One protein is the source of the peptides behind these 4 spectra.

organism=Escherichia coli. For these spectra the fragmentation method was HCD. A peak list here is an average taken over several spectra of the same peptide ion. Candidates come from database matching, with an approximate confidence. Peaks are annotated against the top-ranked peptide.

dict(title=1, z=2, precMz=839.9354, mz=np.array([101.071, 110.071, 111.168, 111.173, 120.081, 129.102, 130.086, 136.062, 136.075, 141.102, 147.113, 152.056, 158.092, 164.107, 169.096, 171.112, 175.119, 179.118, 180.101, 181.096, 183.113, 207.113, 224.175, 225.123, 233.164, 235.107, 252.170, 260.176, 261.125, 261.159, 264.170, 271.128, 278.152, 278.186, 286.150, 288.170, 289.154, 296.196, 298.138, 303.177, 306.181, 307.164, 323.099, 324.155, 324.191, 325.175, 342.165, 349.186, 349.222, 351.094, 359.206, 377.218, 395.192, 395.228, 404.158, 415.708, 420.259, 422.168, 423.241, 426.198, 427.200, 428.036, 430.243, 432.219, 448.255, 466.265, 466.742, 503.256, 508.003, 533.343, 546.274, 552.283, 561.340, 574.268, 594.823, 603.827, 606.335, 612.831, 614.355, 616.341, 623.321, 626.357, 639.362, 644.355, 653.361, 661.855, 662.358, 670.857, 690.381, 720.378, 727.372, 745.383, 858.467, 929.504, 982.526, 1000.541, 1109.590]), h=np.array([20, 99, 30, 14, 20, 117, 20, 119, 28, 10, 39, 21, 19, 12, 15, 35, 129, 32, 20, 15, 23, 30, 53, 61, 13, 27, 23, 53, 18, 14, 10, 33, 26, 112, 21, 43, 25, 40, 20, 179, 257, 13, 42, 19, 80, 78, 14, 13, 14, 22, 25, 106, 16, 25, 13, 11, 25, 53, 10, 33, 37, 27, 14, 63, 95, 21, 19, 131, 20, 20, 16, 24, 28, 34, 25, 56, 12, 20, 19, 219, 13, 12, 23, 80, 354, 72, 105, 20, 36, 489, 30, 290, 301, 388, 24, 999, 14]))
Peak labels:
175.119  y1
303.177  y2
432.219  y3
503.256  y4
616.341  y5
745.383  y6
858.467  y7
929.504  y8
1000.541  y9
614.355  y11²⁺
158.092  y1-NH3
286.150  y2-NH3
727.372  y6-H2O
982.526  y9-H2O
101.071  a1
Peptide call: QS(+79.97)RVKAALELAEQR [almost certain]

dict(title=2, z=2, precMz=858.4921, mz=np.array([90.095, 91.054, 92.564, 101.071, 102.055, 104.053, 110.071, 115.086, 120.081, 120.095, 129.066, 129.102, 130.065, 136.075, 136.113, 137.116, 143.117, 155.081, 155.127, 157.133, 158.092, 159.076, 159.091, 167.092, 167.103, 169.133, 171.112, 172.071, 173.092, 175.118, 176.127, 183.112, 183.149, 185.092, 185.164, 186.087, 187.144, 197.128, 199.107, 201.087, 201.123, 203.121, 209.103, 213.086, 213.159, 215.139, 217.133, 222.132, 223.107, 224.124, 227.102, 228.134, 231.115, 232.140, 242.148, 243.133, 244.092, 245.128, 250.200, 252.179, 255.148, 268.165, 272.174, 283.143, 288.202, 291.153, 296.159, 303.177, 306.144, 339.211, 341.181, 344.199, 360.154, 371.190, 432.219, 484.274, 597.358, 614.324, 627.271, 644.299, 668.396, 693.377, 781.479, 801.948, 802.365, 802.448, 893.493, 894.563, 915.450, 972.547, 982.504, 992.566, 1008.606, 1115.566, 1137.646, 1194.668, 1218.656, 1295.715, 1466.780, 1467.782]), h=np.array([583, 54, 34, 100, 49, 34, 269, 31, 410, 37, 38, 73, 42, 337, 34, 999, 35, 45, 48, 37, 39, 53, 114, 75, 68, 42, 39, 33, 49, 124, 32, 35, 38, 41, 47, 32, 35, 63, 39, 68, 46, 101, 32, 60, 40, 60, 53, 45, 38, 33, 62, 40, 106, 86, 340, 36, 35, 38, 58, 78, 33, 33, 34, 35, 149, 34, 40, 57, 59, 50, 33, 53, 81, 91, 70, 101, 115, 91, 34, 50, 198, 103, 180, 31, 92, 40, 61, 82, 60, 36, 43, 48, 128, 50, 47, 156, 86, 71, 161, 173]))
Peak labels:
242.148  y2
371.190  y3
484.274  y4
597.358  y5
668.396  y6
781.479  y7
894.563  y8
1008.606  y9
1137.646  y10
1194.668  y11
1295.715  y12
1466.780  y14
801.948  y15²⁺
250.200  b2
102.055  immonium E
802.448  y15²⁺ iso1
1467.782  y14 iso1
Peptide call: LK(+8.01)GNTGENLLALLEGR(+10.01) [almost certain]

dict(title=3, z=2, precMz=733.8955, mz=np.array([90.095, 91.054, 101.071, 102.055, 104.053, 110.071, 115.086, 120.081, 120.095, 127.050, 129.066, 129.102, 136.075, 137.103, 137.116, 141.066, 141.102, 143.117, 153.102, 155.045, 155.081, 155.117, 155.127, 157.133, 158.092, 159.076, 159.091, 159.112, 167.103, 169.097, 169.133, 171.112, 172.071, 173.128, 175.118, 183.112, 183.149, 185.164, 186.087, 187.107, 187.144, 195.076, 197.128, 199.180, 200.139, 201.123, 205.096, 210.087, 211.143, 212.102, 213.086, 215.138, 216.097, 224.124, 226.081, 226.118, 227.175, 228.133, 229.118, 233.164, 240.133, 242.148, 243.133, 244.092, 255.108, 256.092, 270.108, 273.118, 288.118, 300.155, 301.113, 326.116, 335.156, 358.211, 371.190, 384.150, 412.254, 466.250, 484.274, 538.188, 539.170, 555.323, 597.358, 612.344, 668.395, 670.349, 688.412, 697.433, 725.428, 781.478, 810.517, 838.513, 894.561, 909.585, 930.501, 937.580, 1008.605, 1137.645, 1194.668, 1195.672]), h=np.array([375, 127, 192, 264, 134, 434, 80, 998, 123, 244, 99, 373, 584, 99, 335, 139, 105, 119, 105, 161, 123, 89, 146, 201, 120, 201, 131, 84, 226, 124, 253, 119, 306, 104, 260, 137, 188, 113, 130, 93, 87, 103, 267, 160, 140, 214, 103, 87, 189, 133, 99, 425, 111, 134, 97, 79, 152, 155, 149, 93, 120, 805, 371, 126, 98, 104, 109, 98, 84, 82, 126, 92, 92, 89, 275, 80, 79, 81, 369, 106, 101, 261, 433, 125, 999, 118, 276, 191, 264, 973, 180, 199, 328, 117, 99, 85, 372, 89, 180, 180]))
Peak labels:
242.148  y2
371.190  y3
484.274  y4
597.358  y5
668.395  y6
781.478  y7
894.561  y8
1008.605  y9
1137.645  y10
1194.668  y11
172.071  b2
273.118  b3
155.045  b2-NH3
255.108  b3-H2O
256.092  b3-NH3
270.108  internal TGE-H2O
288.118  internal TGE
300.155  internal LEG
301.113  internal GEN
412.254  internal NLLA
102.055  immonium E
1195.672  y11 iso1
Peptide call: GNTGENLLALLEGR(+10.01) [almost certain]

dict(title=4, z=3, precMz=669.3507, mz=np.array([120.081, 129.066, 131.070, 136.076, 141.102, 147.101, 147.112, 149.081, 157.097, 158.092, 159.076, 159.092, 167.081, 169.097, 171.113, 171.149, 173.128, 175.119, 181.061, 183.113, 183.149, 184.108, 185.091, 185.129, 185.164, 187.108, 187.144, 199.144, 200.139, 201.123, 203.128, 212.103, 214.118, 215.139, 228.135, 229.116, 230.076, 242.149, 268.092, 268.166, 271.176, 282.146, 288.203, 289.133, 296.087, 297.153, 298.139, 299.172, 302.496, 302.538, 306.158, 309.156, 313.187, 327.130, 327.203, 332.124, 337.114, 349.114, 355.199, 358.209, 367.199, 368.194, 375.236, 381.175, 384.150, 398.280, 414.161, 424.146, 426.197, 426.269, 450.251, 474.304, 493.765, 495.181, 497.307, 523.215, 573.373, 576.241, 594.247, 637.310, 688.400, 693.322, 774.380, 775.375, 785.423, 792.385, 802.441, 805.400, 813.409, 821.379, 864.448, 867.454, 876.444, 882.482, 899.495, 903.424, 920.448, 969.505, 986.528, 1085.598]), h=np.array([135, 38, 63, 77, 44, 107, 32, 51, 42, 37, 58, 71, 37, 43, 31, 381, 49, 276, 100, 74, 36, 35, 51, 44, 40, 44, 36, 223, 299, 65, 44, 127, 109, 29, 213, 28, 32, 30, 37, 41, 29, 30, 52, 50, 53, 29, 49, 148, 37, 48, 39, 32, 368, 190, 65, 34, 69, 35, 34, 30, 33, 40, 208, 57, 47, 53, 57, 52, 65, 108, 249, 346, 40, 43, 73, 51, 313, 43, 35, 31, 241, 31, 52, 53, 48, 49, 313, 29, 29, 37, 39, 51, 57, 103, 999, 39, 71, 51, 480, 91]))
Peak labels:
175.119  y1
288.203  y2
375.236  y3
474.304  y4
573.373  y5
688.400  y6
802.441  y7
899.495  y8
450.251  y8²⁺
986.528  y9
493.765  y9²⁺
1085.598  y10
199.144  b2
158.092  y1-NH3
271.176  y2-NH3
358.209  y3-NH3
785.423  y7-NH3
969.505  y9-NH3
775.375  b7-H2O
171.149  a2
157.097  internal SP-CO
159.076  internal AS
167.081  internal SP-H2O
169.097  internal VS-H2O
173.128  internal SI-CO
183.113  internal SI-H2O
184.108  internal PN-CO
185.091  internal SP
185.129  internal IA
187.108  internal VS
200.139  internal QV-CO
201.123  internal SI
212.103  internal PN
228.135  internal QV
230.076  internal ND
327.130  internal PND
414.161  internal SPND
426.197  internal PNDV
136.076  immonium Y
Peptide call: VVN(+45.99)IASYQVSPNDVVSIR [almost certain]

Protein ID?
Small ribosomal subunit protein uS4 (rpsD, P0A7V8).

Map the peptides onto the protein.
LKGNTGENLLALLEGR (82-97), GNTGENLLALLEGR (84-97), VVNIASYQVSPNDVVSIR (129-146), QSRVKAALELAEQR (152-165).

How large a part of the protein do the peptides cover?
Of 206 residues, they cover 48 (23%).